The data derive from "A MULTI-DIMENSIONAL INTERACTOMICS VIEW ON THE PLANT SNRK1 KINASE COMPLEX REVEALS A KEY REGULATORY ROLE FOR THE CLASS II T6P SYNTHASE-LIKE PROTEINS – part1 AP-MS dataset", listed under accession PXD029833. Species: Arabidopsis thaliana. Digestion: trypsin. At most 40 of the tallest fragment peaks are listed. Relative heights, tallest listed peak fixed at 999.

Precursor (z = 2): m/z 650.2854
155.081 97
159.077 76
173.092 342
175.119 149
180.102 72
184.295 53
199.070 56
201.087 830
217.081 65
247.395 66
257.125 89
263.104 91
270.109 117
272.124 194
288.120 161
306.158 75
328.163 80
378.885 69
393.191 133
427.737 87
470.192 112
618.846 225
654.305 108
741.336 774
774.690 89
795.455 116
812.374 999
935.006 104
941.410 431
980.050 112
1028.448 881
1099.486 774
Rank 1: AEASEASNFSMR
Match confidence: very high, 99%
Calculated monoisotopic mass: 1298.5561 Da
Mass error: +0.1 ppm
Bonds covered: 9 of 11
Measured neutral mass: 1298.556 Da
Peptide ends: one end was not made by the enzyme
Annotated peaks:
internal AS 159.077
a2 173.092
y1 175.119
internal SE-H2O 199.070
b2 201.087
internal SE 217.081
internal EAS-H2O 270.109
b3 272.124
internal EAS 288.120
y2 306.158
y3 393.191
b5-H2O 470.192
y5 654.305
y6 741.336
y7 812.374
y8 941.410
y9 1028.448
y10 1099.486